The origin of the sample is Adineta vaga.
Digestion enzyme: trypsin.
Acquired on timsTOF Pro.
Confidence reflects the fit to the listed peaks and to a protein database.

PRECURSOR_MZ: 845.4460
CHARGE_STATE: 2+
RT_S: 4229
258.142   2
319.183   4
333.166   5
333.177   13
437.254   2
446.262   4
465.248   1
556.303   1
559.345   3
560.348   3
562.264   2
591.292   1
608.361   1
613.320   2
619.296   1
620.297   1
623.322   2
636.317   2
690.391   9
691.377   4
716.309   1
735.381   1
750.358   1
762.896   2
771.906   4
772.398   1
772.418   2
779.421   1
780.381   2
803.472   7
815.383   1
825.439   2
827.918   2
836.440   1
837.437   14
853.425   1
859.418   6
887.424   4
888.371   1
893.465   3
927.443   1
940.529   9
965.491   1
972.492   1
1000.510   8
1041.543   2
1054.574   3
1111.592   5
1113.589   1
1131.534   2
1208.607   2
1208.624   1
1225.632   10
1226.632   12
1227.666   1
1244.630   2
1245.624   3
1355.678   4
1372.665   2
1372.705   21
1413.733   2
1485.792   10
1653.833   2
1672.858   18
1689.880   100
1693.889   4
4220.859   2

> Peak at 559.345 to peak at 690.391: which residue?
The residue matching the gap of 131.046 is methionine (M), residue mass 131.040.

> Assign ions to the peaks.
y3 (333.18); y4 (446.26); y5 (559.35); y6 (690.39); y7 (803.47); y8 (940.53); y9 (1054.57); y10 (1111.59); y10²⁺ (556.30); y11 (1225.63); y11²⁺ (613.32); y12 (1372.71); y13 (1485.79); y14²⁺ (771.91); b4 (465.25); b6 (636.32); b7 (750.36); b8 (887.42); b9 (1000.51); b10 (1131.53); b11 (1244.63); b14²⁺ (772.40); y2-H2O (258.14); y11-NH3 (1208.61); y12-NH3 (1355.68); y14-H2O²⁺ (762.90); b5-NH3 (562.26); b6-NH3 (619.30); b11-H2O (1226.63); a4 (437.25); a8 (859.42); prec-H2O²⁺ (836.44); prec (1689.88); b11 13C (1245.62)

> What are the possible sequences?
FGIFNGNHIMLIGEK, 0.99

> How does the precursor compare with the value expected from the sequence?
The mass error is +3.9 ppm, as the calculated m/z is 845.4427.

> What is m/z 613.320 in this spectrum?
The peak at m/z 613.320 is the ion y11²⁺, which here means the last 11 residues (NGNHIMLIGEK), charge 2+.

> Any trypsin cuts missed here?
No site was missed.